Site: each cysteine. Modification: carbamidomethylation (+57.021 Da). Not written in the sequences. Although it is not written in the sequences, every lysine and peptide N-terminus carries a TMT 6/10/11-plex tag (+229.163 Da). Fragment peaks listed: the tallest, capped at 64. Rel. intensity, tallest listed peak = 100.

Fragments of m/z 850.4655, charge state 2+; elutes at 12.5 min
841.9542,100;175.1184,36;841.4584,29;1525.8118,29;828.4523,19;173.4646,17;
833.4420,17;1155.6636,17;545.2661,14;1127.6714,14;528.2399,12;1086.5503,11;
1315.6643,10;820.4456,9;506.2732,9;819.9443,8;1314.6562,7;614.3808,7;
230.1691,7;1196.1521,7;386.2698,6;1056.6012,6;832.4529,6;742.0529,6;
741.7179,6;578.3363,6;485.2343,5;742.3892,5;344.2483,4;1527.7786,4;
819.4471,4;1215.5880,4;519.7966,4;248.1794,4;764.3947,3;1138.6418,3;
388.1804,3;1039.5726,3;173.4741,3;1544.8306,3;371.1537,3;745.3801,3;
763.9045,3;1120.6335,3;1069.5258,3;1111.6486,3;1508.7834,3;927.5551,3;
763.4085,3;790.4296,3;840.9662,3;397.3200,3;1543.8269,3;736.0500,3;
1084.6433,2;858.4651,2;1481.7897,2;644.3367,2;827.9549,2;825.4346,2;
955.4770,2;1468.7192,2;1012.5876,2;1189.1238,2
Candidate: RVENNITVPGTDR
How sure: 99%
Chemical formula: C68[13C]4H123N22[15N]O24
Calculated mass: 1698.9216 Da
Mass error: -3.0 ppm
Bonds covered: 8 of 12
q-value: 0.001
From protein: P-type Na(+) transporter (CTHT_0030720, G0S451)
Precursor neutral mass: 1698.916 Da
Order not fixed by the main ion series: P9-D12
Identified fragments:
841.9542,100 [p-NH3++];175.1184,36 [y1];841.4584,29 [p-H2O++];1525.8118,29 [b12];828.4523,19 [?];173.4646,17 [?];
833.4420,17 [?];1155.6636,17 [b8];545.2661,14 [y5];1127.6714,14 [a8];528.2399,12 [y5-NH3];1086.5503,11 [y10];
1315.6643,10 [y12 isotope];820.4456,9 [?];506.2732,9 [?];819.9443,8 [?];1314.6562,7 [y12];614.3808,7 [b3];
230.1691,7 [whole tag];1196.1521,7 [?];386.2698,6 [b1];1056.6012,6 [b7];832.4529,6 [?];742.0529,6 [?];
741.7179,6 [?];578.3363,6 [b8++];485.2343,5 [?];742.3892,5 [?];344.2483,4 [?];1527.7786,4 [?];
819.4471,4 [?];1215.5880,4 [y11];519.7966,4 [b7-H2O++];248.1794,4 [?];764.3947,3 [?];1138.6418,3 [b8-NH3];
388.1804,3 [?];1039.5726,3 [b7-NH3];173.4741,3 [?];1544.8306,3 [?];371.1537,3 [int(PGTD)];745.3801,3 [y7];
763.9045,3 [b12++ isotope];1120.6335,3 [?];1069.5258,3 [y10-NH3];1111.6486,3 [?];1508.7834,3 [b12-NH3];927.5551,3 [?];
763.4085,3 [b12++];790.4296,3 [?];840.9662,3 [?];397.3200,3 [?];1543.8269,3 [?];736.0500,3 [?];
1084.6433,2 [?];858.4651,2 [y8];1481.7897,2 [?];644.3367,2 [y6];827.9549,2 [?];825.4346,2 [b5-NH3];
955.4770,2 [y9-NH3];1468.7192,2 [?];1012.5876,2 [?];1189.1238,2 [?]

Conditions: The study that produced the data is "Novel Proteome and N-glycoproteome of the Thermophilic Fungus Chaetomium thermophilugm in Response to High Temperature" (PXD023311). Origin (species): Thermochaetoides thermophila. The sample: strain: CGMCC 3.17990; material: mycelium; medium: CCM medium; time: 3 days growth; temperature: 30, 50 and 55 °C mixed in one TMT set; fraction: 2. The proteins were cleaved with trypsin. Instrument and fragmentation method: Q Exactive Plus, HCD.